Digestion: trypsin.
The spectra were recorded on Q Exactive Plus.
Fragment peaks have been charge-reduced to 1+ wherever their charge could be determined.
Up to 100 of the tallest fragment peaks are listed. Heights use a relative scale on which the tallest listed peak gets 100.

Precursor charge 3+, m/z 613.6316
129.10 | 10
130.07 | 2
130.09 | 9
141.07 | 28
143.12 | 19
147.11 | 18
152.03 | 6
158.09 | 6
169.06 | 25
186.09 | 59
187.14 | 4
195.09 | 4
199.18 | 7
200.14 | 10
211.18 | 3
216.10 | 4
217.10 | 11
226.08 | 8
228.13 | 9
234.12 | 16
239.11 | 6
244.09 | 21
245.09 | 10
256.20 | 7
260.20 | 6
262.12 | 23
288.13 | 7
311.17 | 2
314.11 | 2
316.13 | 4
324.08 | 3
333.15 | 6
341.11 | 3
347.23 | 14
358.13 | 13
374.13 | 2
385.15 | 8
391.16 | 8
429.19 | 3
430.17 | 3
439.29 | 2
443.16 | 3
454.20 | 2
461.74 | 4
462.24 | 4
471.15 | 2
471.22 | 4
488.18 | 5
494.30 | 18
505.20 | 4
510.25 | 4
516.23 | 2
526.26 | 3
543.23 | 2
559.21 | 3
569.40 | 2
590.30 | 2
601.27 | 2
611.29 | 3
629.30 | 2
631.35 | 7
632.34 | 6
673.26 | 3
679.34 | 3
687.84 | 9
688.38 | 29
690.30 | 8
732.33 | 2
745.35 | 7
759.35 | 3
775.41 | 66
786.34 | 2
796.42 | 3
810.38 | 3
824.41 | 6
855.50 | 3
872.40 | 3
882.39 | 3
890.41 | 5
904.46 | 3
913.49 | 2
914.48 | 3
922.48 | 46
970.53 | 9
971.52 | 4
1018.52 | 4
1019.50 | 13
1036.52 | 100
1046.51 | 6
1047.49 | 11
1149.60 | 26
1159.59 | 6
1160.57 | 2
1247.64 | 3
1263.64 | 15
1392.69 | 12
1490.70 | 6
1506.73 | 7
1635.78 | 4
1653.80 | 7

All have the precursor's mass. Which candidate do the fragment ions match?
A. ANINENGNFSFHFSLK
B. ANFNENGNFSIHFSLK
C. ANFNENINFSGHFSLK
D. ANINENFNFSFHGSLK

Select C (ANFNENINFSGHFSLK). Totals of matched b and y ions: 7 for A, 13 for B, 17 for C and 10 for D.

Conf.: 99%
Annotation:
y1-H2O 129.10
y1-NH3 130.09
y1 147.11
a2 158.09
b2-NH3 169.06
b2 186.09
int GH 195.09
int NI-CO 200.14
int NE-CO 216.10
int NE-H2O 226.08
int NI 228.13
int NF-CO 234.12
int NE 244.09
y2 260.20
int NF 262.12
b3-NH3 316.13
b3 333.15
y3 347.23
int NEN 358.13
int FNE 391.16
b4-H2O 429.19
b4-NH3 430.17
y8²⁺ 461.74
y8²⁺ iso1 462.24
int NENI 471.22
y4 494.30
int NFNE 505.20
y9-NH3²⁺ 510.25
b5-NH3 559.21
y5 631.35
b6-NH3 673.26
y12-H2O²⁺ 687.84
y6 688.38
y13-NH3²⁺ 745.35
y7 775.41
b7-NH3 786.34
y8-H2O 904.46
y8 922.48
y9-H2O 1018.52
y9-NH3 1019.50
y9 1036.52
y10 1149.60
y11 1263.64
y12 1392.69
y13 1506.73
y14-H2O 1635.78
y14 1653.80